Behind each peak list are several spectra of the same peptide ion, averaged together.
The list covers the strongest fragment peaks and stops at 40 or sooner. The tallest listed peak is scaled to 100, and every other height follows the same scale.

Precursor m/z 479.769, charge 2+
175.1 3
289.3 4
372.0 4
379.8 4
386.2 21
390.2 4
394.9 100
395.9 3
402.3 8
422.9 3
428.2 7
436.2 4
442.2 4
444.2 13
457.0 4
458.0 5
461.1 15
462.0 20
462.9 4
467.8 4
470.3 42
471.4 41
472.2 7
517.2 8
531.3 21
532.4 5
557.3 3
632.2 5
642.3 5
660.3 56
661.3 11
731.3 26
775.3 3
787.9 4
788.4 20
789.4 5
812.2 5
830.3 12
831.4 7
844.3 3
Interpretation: AVKEELNR
How sure: 0.99
Modified residues: none
Formula: C40H71N13O14
Monoisotopic mass: 957.5243 Da
Explained intensity: 61%
Cleavages seen: 6 of 7
Protein match: Multidrug resistance protein MdtF (mdtF, P37637)
Taxon: Escherichia coli
What each peak is:
ion	m/z
y1	175.1
y6-H2O²⁺ or y6-NH3²⁺	386.2
y6²⁺	394.9
y3	402.3
b4	428.2
y7²⁺	444.2
prec-H2O²⁺	470.3
y4	531.3
y4 iso1	532.4
b5	557.3
y5-H2O	642.3
y5	660.3
y5 iso1	661.3
y6	788.4
y6 iso1	789.4

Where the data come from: This sample is of Escherichia coli origin. Precursor fragmentation: CID. Fragment tolerance: 0.5 m/z.